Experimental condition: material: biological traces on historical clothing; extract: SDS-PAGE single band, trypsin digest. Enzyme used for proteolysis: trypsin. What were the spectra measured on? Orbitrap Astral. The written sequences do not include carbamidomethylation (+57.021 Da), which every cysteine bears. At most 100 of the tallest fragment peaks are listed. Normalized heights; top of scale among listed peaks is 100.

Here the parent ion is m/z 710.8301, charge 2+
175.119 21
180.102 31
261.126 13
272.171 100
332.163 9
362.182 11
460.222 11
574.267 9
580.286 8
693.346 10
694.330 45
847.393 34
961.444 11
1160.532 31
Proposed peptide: LM[Oxidation]AQNPSEFDPR (0.99)
Modified residues: oxidation on M2
Formula: C60H93N17O21S
Calculated monoisotopic mass: 1419.6453 Da
Matched intensity: 69%
Bonds covered: 6 of 11
Order not shown by the fragments: L1-M2, P6-D10
Marked peaks: y1 = 175.119, b2 = 261.126, y2 = 272.171, b3 = 332.163, b4 = 460.222, b5 = 574.267, y7 = 847.393, y8 = 961.444, y10 = 1160.532